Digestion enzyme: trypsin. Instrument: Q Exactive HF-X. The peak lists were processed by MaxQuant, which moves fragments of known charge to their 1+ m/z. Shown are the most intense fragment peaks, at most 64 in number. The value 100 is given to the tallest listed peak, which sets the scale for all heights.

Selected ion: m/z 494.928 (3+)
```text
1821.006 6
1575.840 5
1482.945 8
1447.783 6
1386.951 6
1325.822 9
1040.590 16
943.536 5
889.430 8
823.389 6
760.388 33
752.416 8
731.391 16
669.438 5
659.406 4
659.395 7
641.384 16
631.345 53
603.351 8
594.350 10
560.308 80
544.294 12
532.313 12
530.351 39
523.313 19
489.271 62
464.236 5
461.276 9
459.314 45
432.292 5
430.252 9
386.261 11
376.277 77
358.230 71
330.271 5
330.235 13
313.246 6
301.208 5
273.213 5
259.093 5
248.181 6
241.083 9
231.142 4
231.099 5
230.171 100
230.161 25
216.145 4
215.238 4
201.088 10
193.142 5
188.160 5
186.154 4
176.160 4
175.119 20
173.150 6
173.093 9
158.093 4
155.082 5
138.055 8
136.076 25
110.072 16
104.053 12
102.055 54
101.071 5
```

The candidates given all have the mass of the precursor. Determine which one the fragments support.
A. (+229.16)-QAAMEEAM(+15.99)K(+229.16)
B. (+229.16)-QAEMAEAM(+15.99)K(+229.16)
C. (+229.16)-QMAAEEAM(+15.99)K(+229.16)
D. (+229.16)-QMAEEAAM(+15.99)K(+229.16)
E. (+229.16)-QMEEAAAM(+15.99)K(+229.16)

C, (+229.16)-QMAAEEAM(+15.99)K(+229.16).

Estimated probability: 99%
Matched peaks:
  101.07 Imm-Q
  102.06 Imm-E
  104.05 Imm-M
  173.09 internal-AE-CO
  201.09 internal-AE
  230.17 whole tag
  231.10 internal-EE-CO
  241.08 internal-EE-H2O
  259.09 internal-EE
  330.24 a1
  358.23 b1
  376.28 y1
  459.31 y2-CH4SO
  461.28 a2
  489.27 b2
  523.31 y2
  530.35 y3-CH4SO
  532.31 a3
  560.31 b3
  594.35 y3
  603.35 a4
  631.35 b4
  659.40 y4-CH4SO
  760.39 b5
  889.43 b6